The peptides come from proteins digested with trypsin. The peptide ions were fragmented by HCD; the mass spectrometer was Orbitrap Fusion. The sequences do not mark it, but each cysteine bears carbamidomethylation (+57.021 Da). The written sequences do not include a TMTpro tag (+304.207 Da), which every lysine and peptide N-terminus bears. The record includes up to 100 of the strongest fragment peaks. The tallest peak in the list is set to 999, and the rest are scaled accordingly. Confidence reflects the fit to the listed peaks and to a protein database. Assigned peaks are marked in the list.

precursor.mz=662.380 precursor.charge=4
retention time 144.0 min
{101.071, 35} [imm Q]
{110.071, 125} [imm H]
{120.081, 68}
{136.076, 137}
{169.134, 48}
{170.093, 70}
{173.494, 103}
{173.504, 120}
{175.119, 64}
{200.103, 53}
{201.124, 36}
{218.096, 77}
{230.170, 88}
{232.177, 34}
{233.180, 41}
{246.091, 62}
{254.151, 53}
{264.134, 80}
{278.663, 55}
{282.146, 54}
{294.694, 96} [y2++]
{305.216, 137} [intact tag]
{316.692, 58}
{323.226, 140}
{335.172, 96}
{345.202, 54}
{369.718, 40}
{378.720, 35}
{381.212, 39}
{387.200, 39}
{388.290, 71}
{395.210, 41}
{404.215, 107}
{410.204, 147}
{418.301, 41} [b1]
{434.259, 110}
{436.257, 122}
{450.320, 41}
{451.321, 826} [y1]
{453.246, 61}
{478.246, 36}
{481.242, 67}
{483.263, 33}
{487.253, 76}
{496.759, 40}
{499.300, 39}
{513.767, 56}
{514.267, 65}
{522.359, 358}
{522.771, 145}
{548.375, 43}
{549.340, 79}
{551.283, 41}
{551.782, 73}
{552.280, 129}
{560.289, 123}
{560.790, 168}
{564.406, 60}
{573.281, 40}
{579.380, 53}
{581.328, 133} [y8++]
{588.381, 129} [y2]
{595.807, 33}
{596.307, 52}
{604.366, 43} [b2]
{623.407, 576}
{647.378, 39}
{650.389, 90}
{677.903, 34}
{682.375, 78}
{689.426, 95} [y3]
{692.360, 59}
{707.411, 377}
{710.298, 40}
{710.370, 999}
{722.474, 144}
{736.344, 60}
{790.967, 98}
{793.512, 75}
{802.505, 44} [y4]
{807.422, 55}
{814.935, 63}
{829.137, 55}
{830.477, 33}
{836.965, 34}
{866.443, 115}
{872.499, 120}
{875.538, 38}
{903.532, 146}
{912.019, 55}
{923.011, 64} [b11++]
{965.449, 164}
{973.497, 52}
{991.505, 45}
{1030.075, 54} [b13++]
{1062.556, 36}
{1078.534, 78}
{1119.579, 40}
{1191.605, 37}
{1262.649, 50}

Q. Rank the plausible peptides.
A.
1. IWTCKSTGSSQLTHK | confident, 99%

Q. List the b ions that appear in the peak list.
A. b1, b2, b11 and b13.

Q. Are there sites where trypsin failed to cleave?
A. 1 skipped, after K5.